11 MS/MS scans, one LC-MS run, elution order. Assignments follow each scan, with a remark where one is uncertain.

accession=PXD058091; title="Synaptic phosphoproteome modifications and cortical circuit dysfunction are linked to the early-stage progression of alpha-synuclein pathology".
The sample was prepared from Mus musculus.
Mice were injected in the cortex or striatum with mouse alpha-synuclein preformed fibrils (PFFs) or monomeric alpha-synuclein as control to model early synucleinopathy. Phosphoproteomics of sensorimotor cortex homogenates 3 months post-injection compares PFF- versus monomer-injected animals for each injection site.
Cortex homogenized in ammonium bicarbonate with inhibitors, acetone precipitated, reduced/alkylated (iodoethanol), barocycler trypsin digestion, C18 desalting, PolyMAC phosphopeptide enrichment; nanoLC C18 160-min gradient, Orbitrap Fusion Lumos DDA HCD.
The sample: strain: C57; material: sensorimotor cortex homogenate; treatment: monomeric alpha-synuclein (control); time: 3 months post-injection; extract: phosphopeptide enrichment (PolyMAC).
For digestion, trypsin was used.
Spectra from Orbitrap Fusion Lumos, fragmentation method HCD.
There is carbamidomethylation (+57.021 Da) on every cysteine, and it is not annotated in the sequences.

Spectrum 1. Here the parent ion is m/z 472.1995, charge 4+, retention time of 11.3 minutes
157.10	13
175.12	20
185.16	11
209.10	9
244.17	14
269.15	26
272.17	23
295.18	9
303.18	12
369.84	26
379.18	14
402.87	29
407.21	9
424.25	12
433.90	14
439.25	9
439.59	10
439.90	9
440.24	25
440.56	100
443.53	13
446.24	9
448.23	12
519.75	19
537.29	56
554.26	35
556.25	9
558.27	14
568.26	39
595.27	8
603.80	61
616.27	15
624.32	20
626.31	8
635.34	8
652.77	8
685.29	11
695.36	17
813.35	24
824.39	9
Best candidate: VSEHSS[Phospho]PEEEASPHQR
Match confidence: more likely than not
Also possible: VSEHS[Phospho]SPEEEASPHQR (less likely); VS[Phospho]EHSSPEEEASPHQR (less likely)
Species: Mus musculus
Peaks accounted for (top candidate): 175.12 y1 +R, 303.18 y2 +Q, 440.24 y3 +H, 537.29 y4 +P, 269.15 y4^2, 624.32 y5 +S, 695.36 y6 +A, 824.39 y7 +E

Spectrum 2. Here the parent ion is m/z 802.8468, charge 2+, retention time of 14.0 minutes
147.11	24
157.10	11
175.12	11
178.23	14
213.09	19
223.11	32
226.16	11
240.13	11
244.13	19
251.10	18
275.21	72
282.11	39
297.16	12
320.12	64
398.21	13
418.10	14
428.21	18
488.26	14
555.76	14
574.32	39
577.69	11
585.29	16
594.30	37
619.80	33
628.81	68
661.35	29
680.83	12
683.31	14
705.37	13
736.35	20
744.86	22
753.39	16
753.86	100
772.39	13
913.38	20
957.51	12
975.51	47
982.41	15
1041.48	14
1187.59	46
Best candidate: SYS[Phospho]PDGKESPSDKK
Match confidence: almost certain
Calculated monoisotopic mass: 1603.6767 Da; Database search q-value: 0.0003; Order taken from the database: S1-Y2, P4-D5, G6-E8, P10-D12
Peaks accounted for: 147.11 y1 +K, 275.21 y2 +K, 574.32 y5 +PSD, 661.35 y6 +S, 975.51 y9 +GKE, 488.26 y9^2, 1187.59 y11 +PD, 594.30 y11^2, 251.10 b2 +SY, 418.10 b3 +S[Phospho], 772.39 y7-H2O, 957.51 y9-H2O, 585.29 y11-H2O^2, 628.81 y12-H3PO4^2, 320.12 b3-H3PO4, 223.11 a2, 753.86 prec-H3PO4^2, 213.09 int. PD, 244.13 int. DK, 398.21 int. PDGK, 428.21 int. PSDK

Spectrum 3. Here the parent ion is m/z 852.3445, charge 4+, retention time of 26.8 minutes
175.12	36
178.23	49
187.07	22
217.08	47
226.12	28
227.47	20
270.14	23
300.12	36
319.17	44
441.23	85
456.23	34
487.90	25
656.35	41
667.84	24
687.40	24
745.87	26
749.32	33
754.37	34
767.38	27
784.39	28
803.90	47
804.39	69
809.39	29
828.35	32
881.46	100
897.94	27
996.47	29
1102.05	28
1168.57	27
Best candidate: DAKEMQDKAES[Phospho]ES[Phospho]DGQAEETADPQSLHSGR
Match confidence: more likely than not
Also possible: DAKEMQDKAES[Phospho]ESDGQAEET[Phospho]ADPQSLHSGR (less likely)
Species: Mus musculus
Peaks accounted for (top candidate): 175.12 y1 +R, 319.17 y3 +SG, 456.23 y4 +H, 656.35 y6 +SL, 881.46 y8 +PQ, 441.23 y8^2, 996.47 y9 +D, 1168.57 y11 +TA, 187.07 b2 +DA, 767.38 y7-NH3, 804.39 y15-H2O^2, 226.12 int. PQ

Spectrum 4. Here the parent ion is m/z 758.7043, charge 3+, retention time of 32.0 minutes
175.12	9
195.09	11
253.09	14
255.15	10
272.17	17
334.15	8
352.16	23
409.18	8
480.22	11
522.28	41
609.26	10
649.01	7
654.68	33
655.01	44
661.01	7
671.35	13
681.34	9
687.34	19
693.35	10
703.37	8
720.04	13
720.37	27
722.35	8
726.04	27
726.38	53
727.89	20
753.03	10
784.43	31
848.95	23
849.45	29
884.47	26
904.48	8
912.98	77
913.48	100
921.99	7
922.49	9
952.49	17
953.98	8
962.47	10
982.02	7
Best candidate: VDHGAEIITQS[Phospho]PSRSSVASPR
Match confidence: highly likely
Also possible: VDHGAEIIT[Phospho]QSPSRSSVASPR (less likely)
Calculated monoisotopic mass: 2273.0801 Da; Species: Mus musculus; Order taken from the database: V1-H3, I8-S11, P12-R14, S15-S19
Peaks accounted for (top candidate): 175.12 y1 +R, 272.17 y2 +P, 703.37 y7, 522.28 y10^2 +PSR, 352.16 b3 +VDH, 409.18 b4 +G, 480.22 b5 +A, 609.26 b6 +E, 722.35 b7 +I, 255.15 y2-NH3, 671.35 y13-H3PO4^2, 727.89 y14-H3PO4^2, 784.43 y15-H3PO4^2, 848.95 y16-H3PO4^2, 884.47 y17-H3PO4^2, 912.98 y18-H3PO4^2, 334.15 b3-H2O, 726.04 prec-H3PO4^3, 753.03 prec-NH3^3, 195.09 int. HG, 253.09 int. DH, 726.38 prec-H3PO4^3 13C, 849.45 y16-H3PO4^2 13C, 913.48 y18-H3PO4^2 13C

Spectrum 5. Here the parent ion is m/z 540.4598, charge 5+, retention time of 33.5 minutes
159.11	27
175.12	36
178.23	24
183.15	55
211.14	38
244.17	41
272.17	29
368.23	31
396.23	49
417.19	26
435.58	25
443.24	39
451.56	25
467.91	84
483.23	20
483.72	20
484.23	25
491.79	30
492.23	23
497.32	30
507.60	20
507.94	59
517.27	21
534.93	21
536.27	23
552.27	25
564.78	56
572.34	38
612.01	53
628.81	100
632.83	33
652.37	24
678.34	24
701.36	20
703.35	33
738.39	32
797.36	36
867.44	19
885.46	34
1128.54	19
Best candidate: GGAPLPPS[Phospho]GSKDQAVGAGGEFGGHDKPK
Match confidence: about even
Also possible: GGAPLPPSGS[Phospho]KDQAVGAGGEFGGHDKPK (about even)
Species: Mus musculus
Peaks accounted for (top candidate): 244.17 y2 +PK, 738.39 y7, 885.46 y8 +F, 443.24 y8^2, 536.27 y10^2 +GE, 1128.54 y11 +G, 564.78 y11^2, 628.81 y13^2 +GA, 678.34 y14^2 +V, 396.23 b5, 867.44 y8-H2O, 701.36 b16-H3PO4^2, 368.23 a5

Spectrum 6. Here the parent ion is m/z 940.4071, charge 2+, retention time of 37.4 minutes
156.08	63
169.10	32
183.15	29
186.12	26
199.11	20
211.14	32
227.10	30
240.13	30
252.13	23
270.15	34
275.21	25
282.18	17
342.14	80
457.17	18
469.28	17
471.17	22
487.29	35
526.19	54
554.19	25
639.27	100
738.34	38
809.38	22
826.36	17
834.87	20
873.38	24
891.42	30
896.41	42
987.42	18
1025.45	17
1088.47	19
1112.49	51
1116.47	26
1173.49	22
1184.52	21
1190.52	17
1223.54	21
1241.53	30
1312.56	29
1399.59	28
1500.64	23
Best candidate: LPATSAESESAVIS[Phospho]DGEH
Match confidence: almost certain
Calculated monoisotopic mass: 1878.7884 Da; Species: Mus musculus; Order taken from the database: L1-P2, T4-S14, G16-E17
Peaks accounted for: 156.08 y1 +H, 342.14 y3 +GE, 457.17 y4 +D, 211.14 b2 +LP, 282.18 b3 +A, 526.19 y5-H3PO4, 639.27 y6-H3PO4, 738.34 y7-H3PO4, 809.38 y8-H3PO4, 896.41 y9-H3PO4, 1025.45 y10-H3PO4, 1112.49 y11-H3PO4, 1241.53 y12-H3PO4, 1312.56 y13-H3PO4, 1399.59 y14-H3PO4, 1500.64 y15-H3PO4, 834.87 y17-H3PO4^2, 183.15 a2, 891.42 prec-H3PO4^2, 169.10 int. PA, 252.13 int. PAT-H2O, 270.15 int. PAT

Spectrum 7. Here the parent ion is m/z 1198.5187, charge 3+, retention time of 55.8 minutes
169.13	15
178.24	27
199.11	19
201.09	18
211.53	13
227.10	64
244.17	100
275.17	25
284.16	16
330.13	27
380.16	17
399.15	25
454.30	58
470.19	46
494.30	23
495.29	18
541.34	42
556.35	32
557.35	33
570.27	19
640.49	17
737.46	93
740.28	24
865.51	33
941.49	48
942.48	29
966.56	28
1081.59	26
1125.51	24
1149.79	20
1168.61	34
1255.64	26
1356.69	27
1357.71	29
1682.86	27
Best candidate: AEEAAS[Phospho]ASADGDPSGEEEEPEVTSSDTGAPVSPLPK
Match confidence: less likely
Also possible: AEEAASAS[Phospho]ADGDPSGEEEEPEVTSSDTGAPVSPLPK (less likely); AEEAASASADGDPS[Phospho]GEEEEPEVTSSDTGAPVSPLPK (less likely)
Species: Mus musculus
Peaks accounted for (top candidate): 244.17 y2 +PK, 454.30 y4 +PL, 541.34 y5 +S, 737.46 y7 +PV, 865.51 y9 +GA, 966.56 y10 +T, 1081.59 y11 +D, 1168.61 y12 +S, 1356.69 y14 +TS, 201.09 b2 +AE, 330.13 b3 +E, 199.11 int. EP-CO, 227.10 int. EP, 284.16 int. PVS

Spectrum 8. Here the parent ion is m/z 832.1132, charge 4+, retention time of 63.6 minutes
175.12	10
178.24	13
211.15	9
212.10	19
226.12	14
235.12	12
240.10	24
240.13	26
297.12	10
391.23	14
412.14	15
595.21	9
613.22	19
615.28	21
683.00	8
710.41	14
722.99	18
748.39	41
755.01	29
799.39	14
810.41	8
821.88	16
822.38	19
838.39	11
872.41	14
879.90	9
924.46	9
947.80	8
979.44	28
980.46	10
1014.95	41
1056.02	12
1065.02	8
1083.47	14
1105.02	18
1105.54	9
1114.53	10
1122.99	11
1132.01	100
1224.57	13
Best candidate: [Acetyl]-S[Phospho]QGDSNPAAIPHAAEDIQGDDRWMSQHNR
Match confidence: highly likely
Calculated monoisotopic mass: 3324.4004 Da; Species: Mus musculus; Order taken from the database: S1-N6, P7-I10, A14-D16, I17-D20, R22-N28
Peaks accounted for: 175.12 y1 +R, 1114.53 y8, 615.28 y9^2 +D, 821.88 y13^2, 979.44 y16^2 +AED, 1014.95 y17^2 +A, 1083.47 y18^2 +H, 1132.01 y19^2 +P, 755.01 y19^3, 872.41 y23^3, 1122.99 y19-H2O^2, 240.10 b2-H3PO4, 297.12 b3-H3PO4, 412.14 b4-H3PO4, 613.22 b6-H3PO4, 211.15 int. IP, 212.10 int. NP, 235.12 int. PH, 240.13 int. PAA, 822.38 y13^2 13C

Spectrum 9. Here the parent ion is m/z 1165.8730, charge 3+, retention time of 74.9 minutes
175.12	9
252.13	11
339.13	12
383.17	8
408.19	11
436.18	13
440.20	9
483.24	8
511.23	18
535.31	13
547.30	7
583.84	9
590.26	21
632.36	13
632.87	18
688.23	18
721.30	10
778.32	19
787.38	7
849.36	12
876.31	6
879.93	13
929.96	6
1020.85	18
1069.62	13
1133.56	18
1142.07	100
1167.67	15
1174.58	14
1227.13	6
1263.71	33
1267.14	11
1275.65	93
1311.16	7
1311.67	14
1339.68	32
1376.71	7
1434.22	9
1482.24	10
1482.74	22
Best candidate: FPVREDLS[Phospho]DVTDEDT[Phospho]GPAQPPPPSKLPGAFR
Match confidence: less likely
Also possible: FPVREDLS[Phospho]DVT[Phospho]DEDTGPAQPPPPSKLPGAFR (less likely); FPVREDLSDVT[Phospho]DEDT[Phospho]GPAQPPPPSKLPGAFR (less likely)
Peaks accounted for (top candidate): 175.12 y1 +R, 547.30 y5, 1069.62 y10, 535.31 y10^2, 583.84 y11^2 +P, 1263.71 y12 +P, 632.36 y12^2, 632.87 y12^2 13C

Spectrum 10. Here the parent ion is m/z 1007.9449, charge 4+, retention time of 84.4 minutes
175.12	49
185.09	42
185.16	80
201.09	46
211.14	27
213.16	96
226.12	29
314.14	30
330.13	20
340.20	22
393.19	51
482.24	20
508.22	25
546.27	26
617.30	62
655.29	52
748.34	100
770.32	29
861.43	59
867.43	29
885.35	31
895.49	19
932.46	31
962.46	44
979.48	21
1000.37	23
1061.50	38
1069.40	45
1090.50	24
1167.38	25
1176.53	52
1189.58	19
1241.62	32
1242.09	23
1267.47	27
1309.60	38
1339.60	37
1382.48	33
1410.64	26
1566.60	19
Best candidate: LVVPNKGYSSLDQS[Phospho]PDEKPLVALDTDS[Phospho]DDDFDMSR
Match confidence: less likely
Also possible: LVVPNKGYS[Phospho]SLDQSPDEKPLVALDTDS[Phospho]DDDFDMSR (less likely); LVVPNKGYSS[Phospho]LDQSPDEKPLVALDTDS[Phospho]DDDFDMSR (less likely); LVVPNKGY[Phospho]SSLDQSPDEKPLVALDTDS[Phospho]DDDFDMSR (less likely)
Peaks accounted for (top candidate): 175.12 y1 +R, 393.19 y3 +MS, 508.22 y4 +D, 655.29 y5 +F, 770.32 y6 +D, 885.35 y7 +D, 1000.37 y8 +D, 1167.38 y9 +S[Phospho], 213.16 b2 +LV, 1069.40 y9-H3PO4, 185.16 a2, 340.20 int. PNK

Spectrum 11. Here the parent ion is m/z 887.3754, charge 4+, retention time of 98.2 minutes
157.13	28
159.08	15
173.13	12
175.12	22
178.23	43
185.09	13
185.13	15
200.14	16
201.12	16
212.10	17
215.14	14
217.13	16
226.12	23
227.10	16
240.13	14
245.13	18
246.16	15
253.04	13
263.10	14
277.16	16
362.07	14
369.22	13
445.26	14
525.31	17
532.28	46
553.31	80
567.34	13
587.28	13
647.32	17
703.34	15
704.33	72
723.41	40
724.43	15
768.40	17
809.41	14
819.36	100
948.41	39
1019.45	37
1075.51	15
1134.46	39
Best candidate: ALLGTS[Phospho]LLLDGVES[Phospho]ESDEEFFDAEDGDSQAAR
Match confidence: less likely
Also possible: ALLGTS[Phospho]LLLDGVESES[Phospho]DEEFFDAEDGDSQAAR (less likely); ALLGT[Phospho]SLLLDGVES[Phospho]ESDEEFFDAEDGDSQAAR (less likely); ALLGT[Phospho]SLLLDGVESES[Phospho]DEEFFDAEDGDSQAAR (less likely)
Peaks accounted for (top candidate): 175.12 y1 +R, 246.16 y2 +A, 445.26 y4 +QA, 532.28 y5 +S, 647.32 y6 +D, 704.33 y7 +G, 819.36 y8 +D, 948.41 y9 +E, 1019.45 y10 +A, 1134.46 y11 +D, 185.13 b2 +AL, 525.31 b6-H3PO4, 157.13 a2, 159.08 int. GT, 263.10 int. FD